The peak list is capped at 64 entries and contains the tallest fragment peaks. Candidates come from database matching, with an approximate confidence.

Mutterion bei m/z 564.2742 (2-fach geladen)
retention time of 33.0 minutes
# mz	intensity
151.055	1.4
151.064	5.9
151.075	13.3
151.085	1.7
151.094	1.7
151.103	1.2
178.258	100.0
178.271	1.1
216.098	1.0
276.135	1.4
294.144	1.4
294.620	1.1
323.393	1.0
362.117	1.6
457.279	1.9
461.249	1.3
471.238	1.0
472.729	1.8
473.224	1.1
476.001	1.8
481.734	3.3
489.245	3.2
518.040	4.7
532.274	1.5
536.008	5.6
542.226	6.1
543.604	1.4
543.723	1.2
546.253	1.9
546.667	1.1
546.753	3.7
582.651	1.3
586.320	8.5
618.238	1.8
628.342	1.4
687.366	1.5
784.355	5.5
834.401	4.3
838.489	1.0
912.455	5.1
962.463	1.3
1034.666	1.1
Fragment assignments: 586.320 (b5); 542.226 (y4); 784.355 (y6); 912.455 (y7); 834.401 (b7); 481.734 (b8(2+)); 457.279 (b4); 472.729 (b8-18(2+)); 532.274 (p-64(2+)); 687.366 (b6); 294.144 (y2); 276.135 (y2-18); 962.463 (b8); 473.224 (b8-17(2+)); 216.098 (b2)
Proposed sequence: SQKIETM(+15.99)QF
Confidence: firm
Competing matches: n/a
Error: +0.9 ppm; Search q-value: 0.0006; Measured neutral mass: 1126.534 Da

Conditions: In terms of species, the sample is from Homo sapiens. Sample conditions: material: brain tumor tissue; clinical group: medulloblastoma; extract: HLA class I immunoprecipitation (W6/32). A protease was not used on the sample before the peptides were measured. Fragmentation: CID; instrument: Orbitrap Fusion Lumos.